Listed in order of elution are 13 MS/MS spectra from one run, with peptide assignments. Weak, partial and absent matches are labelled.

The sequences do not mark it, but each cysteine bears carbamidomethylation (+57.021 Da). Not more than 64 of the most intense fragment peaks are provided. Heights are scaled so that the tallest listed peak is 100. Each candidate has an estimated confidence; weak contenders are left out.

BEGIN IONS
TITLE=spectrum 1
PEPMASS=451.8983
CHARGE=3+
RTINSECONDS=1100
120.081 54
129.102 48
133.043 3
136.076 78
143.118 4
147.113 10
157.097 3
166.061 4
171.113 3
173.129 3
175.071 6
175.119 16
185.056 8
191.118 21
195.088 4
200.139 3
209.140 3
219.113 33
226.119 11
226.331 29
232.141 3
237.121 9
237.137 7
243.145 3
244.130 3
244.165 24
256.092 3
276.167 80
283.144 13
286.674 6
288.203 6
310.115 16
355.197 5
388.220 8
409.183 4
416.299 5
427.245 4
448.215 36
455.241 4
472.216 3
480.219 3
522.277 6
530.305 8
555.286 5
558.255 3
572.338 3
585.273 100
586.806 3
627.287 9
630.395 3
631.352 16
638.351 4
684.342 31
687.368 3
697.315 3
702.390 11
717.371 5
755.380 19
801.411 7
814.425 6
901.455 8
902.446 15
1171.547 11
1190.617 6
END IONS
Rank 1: YFNKNDAKEPK [high, 99%]
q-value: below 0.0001
Neutral mass: 1352.673 Da
Ions assigned:
147.113 → y_1
244.165 → y_2
572.338 → y_5
286.674 → y_5(2+)
687.368 → y_6
801.411 → y_7
522.277 → y_9(2+)
1190.617 → y_10
129.102 → y_1-H2O
355.197 → y_3-H2O
586.806 → y_10-H2O(2+)
283.144 → a_2
472.216 → int(NKND)
120.081 → imm. F
136.076 → imm. Y
Probable co-eluting peptide: FAVHGDTR/2 at m/z 451.73, with y_1 175.119, b_2 219.113, y_2 276.167, y_4 448.215, b_4 455.241, y_5 585.273, b_6 627.287, y_6 684.342, y_7 755.380

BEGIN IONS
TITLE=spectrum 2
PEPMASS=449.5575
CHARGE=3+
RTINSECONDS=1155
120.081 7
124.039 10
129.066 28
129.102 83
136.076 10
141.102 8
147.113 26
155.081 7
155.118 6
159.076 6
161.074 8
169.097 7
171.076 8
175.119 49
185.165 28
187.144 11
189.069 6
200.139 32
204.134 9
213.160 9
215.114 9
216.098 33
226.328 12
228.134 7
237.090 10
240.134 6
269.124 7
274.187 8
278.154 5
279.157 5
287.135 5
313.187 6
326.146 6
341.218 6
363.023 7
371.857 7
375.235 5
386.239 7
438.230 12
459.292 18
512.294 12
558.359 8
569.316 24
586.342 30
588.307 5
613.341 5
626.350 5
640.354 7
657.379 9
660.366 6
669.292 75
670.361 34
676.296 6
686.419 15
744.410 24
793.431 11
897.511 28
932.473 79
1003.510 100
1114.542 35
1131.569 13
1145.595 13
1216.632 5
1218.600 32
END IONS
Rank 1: GASQAGMSAPGTRR [high, 99%]
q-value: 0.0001
Neutral mass: 1345.651 Da
Ions assigned:
175.119 → y_1
586.342 → y_5
657.379 → y_6
744.410 → y_7
438.230 → y_8(2+)
932.473 → y_9
1003.510 → y_10
1131.569 → y_11
1218.600 → y_12
129.066 → b_2
216.098 → b_3
569.316 → y_5-NH3
640.354 → y_6-NH3
1114.542 → y_11-NH3
326.146 → b_4-H2O
141.102 → int(AP-CO)
155.081 → int(PG)
159.076 → int(AS)
161.074 → int(GM-CO)
169.097 → int(AP)
189.069 → int(GM)
269.124 → int(ASQ-H2O)
287.135 → int(ASQ)
Probable co-eluting peptide: VIQVPSKK/2 at m/z 449.79, with y_1 147.113, b_2 213.160, b_3 341.218, y_4 459.292, y_5 558.359, y_6 686.419

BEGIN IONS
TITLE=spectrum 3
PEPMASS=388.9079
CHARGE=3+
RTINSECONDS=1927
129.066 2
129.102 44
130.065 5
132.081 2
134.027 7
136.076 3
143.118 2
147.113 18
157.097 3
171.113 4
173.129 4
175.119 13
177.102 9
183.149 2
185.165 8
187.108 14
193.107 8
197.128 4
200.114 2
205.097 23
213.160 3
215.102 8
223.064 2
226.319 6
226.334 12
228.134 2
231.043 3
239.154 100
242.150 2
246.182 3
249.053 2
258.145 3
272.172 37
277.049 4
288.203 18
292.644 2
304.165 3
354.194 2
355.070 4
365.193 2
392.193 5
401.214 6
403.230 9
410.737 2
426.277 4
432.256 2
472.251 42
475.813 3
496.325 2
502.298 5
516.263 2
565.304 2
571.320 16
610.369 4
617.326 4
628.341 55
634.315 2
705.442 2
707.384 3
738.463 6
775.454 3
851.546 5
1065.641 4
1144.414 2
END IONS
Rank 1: VDVLKNHLVK [fairly high, 90%]
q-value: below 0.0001
Protein's organism: Rattus norvegicus
Neutral mass: 1163.702 Da
Ions assigned:
147.113 → y_1
246.182 → y_2
496.325 → y_4
610.369 → y_5
738.463 → y_6
851.546 → y_7
426.277 → y_7(2+)
475.813 → y_8(2+)
1065.641 → y_9
215.102 → b_2
129.102 → y_1-H2O
187.108 → a_2

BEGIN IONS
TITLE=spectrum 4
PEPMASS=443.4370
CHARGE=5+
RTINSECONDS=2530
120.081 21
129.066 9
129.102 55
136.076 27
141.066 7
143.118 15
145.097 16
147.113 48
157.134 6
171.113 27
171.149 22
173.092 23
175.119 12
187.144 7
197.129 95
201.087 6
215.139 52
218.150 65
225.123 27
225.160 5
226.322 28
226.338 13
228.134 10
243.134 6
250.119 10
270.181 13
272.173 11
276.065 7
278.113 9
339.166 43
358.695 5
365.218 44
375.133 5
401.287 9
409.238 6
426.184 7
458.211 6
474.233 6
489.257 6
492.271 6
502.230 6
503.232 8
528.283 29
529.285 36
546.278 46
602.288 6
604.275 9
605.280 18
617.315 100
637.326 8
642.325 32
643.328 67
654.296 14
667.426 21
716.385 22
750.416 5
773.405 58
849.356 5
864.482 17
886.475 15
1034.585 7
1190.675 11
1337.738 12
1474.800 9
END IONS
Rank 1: VVAEDPQHFGVAVPHTTRPR [fairly high, 90%]
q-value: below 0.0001
Protein's organism: Rattus norvegicus
Neutral mass: 2212.149 Da
Ions assigned:
175.119 → y_1
272.173 → y_2
864.482 → y_7
1034.585 → y_9
1190.675 → y_11
1337.738 → y_12
1474.800 → y_13
492.271 → y_13(3+)
270.181 → b_3
171.149 → a_2
120.081 → imm. F

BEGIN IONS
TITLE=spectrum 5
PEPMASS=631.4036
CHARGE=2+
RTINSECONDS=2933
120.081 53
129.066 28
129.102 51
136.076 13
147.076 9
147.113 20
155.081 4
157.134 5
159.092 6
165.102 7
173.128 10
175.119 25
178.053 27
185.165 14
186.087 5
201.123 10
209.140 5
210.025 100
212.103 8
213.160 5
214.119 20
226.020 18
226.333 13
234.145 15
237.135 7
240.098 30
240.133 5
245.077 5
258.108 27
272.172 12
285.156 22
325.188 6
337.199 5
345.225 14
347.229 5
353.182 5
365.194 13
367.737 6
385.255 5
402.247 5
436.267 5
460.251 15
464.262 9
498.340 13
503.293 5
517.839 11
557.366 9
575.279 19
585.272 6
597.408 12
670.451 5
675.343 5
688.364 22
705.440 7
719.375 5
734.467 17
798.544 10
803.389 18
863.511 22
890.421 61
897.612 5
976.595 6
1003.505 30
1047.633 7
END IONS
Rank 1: AGVHVKLPLLSK [fairly high, 90%]
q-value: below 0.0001
Protein's organism: Rattus norvegicus
Neutral mass: 1260.793 Da
Ions assigned:
147.113 → y_1
234.145 → y_2
347.229 → y_3
557.366 → y_5
670.451 → y_6
798.544 → y_7
897.612 → y_8
517.839 → y_9(2+)
129.066 → b_2
365.194 → b_4
464.262 → b_5
705.440 → b_7
129.102 → y_1-H2O
337.199 → a_4
436.267 → a_5
Probable co-eluting peptide: EQISDIDDAVR/2 at m/z 630.81, with y_1 175.119, b_2 258.108, y_3 345.225, y_4 460.251, y_5 575.279, y_6 688.364, y_7 803.389, y_8 890.421, y_9 1003.505

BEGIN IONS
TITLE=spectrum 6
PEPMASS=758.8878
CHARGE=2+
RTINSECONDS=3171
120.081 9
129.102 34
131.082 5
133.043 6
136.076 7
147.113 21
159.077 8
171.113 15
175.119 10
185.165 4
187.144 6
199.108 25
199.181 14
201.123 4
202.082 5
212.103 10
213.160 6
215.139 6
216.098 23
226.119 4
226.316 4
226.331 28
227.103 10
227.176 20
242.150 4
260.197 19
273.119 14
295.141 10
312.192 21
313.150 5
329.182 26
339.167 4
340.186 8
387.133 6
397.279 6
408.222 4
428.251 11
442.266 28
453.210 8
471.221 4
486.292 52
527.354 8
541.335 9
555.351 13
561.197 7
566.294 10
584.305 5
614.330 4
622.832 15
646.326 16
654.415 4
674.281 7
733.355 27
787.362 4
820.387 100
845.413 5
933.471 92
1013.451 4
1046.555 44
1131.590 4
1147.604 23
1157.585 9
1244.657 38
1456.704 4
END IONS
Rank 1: ASNPTLLSSCPEIK [high, 99%]
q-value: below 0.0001
Protein's organism: Rattus norvegicus
Neutral mass: 1515.761 Da
Ions assigned:
147.113 → y_1
260.197 → y_2
486.292 → y_4
646.326 → y_5
733.355 → y_6
820.387 → y_7
933.471 → y_8
1046.555 → y_9
1147.604 → y_10
1244.657 → y_11
622.832 → y_11(2+)
159.077 → b_2
273.119 → b_3
471.221 → b_5
584.305 → b_6
129.102 → y_1-H2O
453.210 → b_5-H2O
566.294 → b_6-H2O
131.082 → a_2
171.113 → int(PT-CO)
187.144 → int(TL-CO)
199.108 → int(PT)
199.181 → int(LL-CO)
201.123 → int(LS)
202.082 → int(SN)
212.103 → int(NP)
215.139 → int(TL)
227.103 → int(PE)
227.176 → int(LL)
295.141 → int(NPT-H2O)
312.192 → int(PTL)
313.150 → int(NPT)
340.186 → int(PEI)
387.133 → int(CPE)
133.043 → imm. C(cam)

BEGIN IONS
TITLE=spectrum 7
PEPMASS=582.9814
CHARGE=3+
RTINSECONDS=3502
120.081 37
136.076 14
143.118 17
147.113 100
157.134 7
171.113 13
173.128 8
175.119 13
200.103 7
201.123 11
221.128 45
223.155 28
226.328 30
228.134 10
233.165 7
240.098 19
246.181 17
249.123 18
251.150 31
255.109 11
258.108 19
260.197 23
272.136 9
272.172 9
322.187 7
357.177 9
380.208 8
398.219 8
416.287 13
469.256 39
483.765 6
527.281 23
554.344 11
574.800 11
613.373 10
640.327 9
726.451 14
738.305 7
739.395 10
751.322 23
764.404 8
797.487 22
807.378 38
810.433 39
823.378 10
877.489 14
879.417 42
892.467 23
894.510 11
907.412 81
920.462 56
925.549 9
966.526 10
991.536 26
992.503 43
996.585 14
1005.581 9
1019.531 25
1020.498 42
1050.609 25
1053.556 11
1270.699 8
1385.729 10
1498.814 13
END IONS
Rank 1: TFLDAGHKLNFAVASR [fairly high, 90%]
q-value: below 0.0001
Protein's organism: Rattus norvegicus
Neutral mass: 1745.922 Da
Ions assigned:
175.119 → y_1
764.404 → y_7
877.489 → y_8
1005.581 → y_9
1270.699 → y_12
1385.729 → y_13
1498.814 → y_14
249.123 → b_2
221.128 → a_2
120.081 → imm. F
Probable co-eluting peptide: AVAQALEVIPR/2 at m/z 583.85, with b_2 171.113, y_2 272.172, y_6 726.451, y_7 797.487, y_8 925.549, y_9 996.585

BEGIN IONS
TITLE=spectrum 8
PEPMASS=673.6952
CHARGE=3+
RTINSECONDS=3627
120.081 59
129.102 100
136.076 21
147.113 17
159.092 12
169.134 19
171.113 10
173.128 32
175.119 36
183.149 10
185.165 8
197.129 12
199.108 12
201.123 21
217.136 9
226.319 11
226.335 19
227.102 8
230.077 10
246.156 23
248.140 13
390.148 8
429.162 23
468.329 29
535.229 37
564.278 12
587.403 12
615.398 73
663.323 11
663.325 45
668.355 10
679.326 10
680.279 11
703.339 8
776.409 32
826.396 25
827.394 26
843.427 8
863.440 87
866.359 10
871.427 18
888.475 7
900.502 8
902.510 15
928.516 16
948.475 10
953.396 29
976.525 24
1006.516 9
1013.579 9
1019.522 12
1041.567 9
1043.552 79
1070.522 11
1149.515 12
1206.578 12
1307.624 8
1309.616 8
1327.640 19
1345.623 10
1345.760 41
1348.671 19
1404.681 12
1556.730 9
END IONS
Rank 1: RLVVFPTDDISLKCEAR [high, 99%]
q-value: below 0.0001
Protein's organism: Rattus norvegicus
Neutral mass: 2018.064 Da
Ions assigned:
175.119 → y_1
246.156 → y_2
535.229 → y_4
663.325 → y_5
776.409 → y_6
863.440 → y_7
976.525 → y_8
1206.578 → y_10
1307.624 → y_11
1404.681 → y_12
468.329 → b_4
615.398 → b_5
1043.552 → b_9
587.403 → a_5
171.113 → int(PT-CO)
173.128 → int(IS-CO)
199.108 → int(PT)
201.123 → int(IS)
429.162 → int(PTDD)
120.081 → imm. F

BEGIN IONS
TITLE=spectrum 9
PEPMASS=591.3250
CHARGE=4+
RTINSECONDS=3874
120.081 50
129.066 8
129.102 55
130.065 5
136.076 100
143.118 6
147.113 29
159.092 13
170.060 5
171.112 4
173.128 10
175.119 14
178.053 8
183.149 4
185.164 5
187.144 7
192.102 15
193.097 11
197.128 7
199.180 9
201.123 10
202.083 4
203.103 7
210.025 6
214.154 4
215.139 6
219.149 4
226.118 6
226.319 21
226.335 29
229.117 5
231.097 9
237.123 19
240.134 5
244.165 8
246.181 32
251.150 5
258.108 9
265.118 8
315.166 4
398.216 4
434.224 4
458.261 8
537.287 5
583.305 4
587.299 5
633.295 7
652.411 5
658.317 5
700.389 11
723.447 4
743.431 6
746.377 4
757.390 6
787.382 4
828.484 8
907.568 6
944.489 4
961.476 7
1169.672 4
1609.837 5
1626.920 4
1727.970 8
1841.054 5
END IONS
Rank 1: YTEQITSEKLELVKLEPDVK [high, 99%]
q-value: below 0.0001
Protein's organism: Rattus norvegicus
Neutral mass: 2361.271 Da
Ions assigned:
147.113 → y_1
246.181 → y_2
458.261 → y_4
587.299 → y_5
700.389 → y_6
828.484 → y_7
1169.672 → y_10
1626.920 → y_14
1727.970 → y_15
1841.054 → y_16
265.118 → b_2
129.102 → y_1-H2O
944.489 → b_16-NH3(2+)
237.123 → a_2
136.076 → imm. Y

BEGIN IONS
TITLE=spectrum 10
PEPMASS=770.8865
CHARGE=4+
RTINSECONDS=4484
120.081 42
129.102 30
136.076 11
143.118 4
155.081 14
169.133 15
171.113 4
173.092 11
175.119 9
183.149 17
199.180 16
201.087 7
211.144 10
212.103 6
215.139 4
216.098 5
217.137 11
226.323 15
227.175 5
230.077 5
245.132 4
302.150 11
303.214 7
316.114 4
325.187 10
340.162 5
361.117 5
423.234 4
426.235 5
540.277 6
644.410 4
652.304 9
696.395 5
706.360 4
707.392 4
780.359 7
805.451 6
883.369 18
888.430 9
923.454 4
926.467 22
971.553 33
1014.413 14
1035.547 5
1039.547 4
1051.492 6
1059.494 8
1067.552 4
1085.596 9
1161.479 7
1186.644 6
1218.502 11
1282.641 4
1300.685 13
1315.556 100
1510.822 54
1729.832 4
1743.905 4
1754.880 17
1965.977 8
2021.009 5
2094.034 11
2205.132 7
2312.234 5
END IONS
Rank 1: LMNDMTAVALNYGIYKQDLPNADEKPR [fairly high, 90%]
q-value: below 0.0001
Protein's organism: Rattus norvegicus
Neutral mass: 3079.517 Da
Ions assigned:
175.119 → y_1
926.467 → y_8
1039.547 → y_9
1282.641 → y_11
1743.905 → y_15
2021.009 → y_17
1067.552 → y_18(2+)
2205.132 → y_19
245.132 → b_2
217.137 → a_2
136.076 → imm. Y

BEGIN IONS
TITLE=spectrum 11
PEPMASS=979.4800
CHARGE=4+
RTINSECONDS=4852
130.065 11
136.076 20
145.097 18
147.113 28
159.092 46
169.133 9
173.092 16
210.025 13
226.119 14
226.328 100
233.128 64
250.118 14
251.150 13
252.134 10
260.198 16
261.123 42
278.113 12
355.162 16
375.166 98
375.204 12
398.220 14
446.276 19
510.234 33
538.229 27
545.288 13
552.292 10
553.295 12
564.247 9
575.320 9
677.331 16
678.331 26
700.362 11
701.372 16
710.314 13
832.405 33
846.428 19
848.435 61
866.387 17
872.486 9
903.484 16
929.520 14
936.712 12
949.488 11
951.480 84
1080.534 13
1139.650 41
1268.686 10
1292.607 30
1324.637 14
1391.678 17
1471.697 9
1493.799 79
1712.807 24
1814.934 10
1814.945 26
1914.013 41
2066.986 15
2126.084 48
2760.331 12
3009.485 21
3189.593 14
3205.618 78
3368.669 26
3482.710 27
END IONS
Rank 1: ATPYNYPVPVRDNGNMPDVPSHPQEPLGPSLEWLK [low, 50%]; else ATPYNYPVPVRDNGNMPDVPSHPQEPLGPSLEWIK [low, 50%]
The I/L forms fit the peaks equally well.
Neutral mass: 3913.891 Da
Ions assigned for the first candidate:
147.113 → y_1
260.198 → y_2
446.276 → y_3
575.320 → y_4
872.486 → y_7
1139.650 → y_10
1268.686 → y_11
1493.799 → y_13
1814.945 → y_16
1914.013 → y_17
2126.084 → y_19
3009.485 → y_27
3205.618 → y_29
3368.669 → y_30
3482.710 → y_31
173.092 → b_2
710.314 → b_6
252.134 → b_3-H2O
145.097 → a_2
355.162 → int(PQE)
375.166 → int(PYN)
538.229 → int(PYNY)
136.076 → imm. Y
159.092 → imm. W

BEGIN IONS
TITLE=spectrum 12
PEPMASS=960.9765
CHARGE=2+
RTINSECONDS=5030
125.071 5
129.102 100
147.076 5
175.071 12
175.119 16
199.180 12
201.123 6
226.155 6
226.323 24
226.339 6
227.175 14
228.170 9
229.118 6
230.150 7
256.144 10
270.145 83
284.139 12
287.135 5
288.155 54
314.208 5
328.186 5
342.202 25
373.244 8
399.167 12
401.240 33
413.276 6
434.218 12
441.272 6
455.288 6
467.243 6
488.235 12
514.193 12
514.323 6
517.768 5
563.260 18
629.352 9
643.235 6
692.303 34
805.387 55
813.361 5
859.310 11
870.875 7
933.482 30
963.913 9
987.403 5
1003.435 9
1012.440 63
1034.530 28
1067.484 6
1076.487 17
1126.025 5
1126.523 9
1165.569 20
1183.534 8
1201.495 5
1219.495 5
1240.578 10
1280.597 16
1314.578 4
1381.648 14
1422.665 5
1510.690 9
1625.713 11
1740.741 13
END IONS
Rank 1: QGTIVDTFLTVEEPKED [low, 60%]
Neutral mass: 1919.938 Da
Ions assigned:
488.235 → y_4
1422.665 → y_12
287.135 → b_3
Probable co-eluting peptide: SSILLDVKPWDDETDMTKLEECVR/3 at m/z 960.47, with b_2 175.071, y_1 175.119, b_3 288.155, b_4 401.240, y_3 434.218, b_5 514.323, y_4 563.260, b_6 629.352, y_5 692.303, y_6 805.387, y_7 933.482, y_8 1034.530, y_9 1165.569, y_10 1280.597, y_11 1381.648, y_12 1510.690, y_13 1625.713, y_14 1740.741

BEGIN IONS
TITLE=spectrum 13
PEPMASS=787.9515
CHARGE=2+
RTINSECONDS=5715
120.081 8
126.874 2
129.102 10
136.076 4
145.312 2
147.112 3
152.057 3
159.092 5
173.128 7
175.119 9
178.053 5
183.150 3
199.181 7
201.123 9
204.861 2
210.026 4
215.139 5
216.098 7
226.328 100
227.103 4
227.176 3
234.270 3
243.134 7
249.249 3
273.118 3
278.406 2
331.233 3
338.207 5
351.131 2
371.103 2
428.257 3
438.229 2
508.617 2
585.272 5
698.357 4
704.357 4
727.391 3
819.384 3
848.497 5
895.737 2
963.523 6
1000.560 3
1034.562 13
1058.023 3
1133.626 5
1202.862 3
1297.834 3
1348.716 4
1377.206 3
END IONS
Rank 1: LLSQVADILFQTAR [fairly high, 90%]
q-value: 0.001
Protein's organism: Rattus norvegicus
Neutral mass: 1573.888 Da
Ions assigned:
175.119 → y_1
848.497 → y_7
963.523 → y_8
1034.562 → y_9
1133.626 → y_10
1348.716 → y_12
227.176 → b_2
727.391 → b_7
199.181 → a_2
120.081 → imm. F

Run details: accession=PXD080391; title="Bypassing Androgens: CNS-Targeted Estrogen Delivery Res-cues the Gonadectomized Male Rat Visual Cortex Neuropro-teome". Sample: Rattus norvegicus. The study asks how androgen deprivation by orchiectomy changes the visual cortex proteome of male Brown Norway rats. It also tests whether brain-targeted estradiol delivery from DHED prodrug eye drops reverses these changes. The discovery comparison is intact (naive) versus orchiectomized rats, n=5 each; a second set compares orchiectomized rats given DHED or vehicle eye drops for 21 days. Sample details: strain: Brown Norway; material: visual cortex. The peptides come from proteins digested with trypsin. Spectrometer: Orbitrap Exploris 480.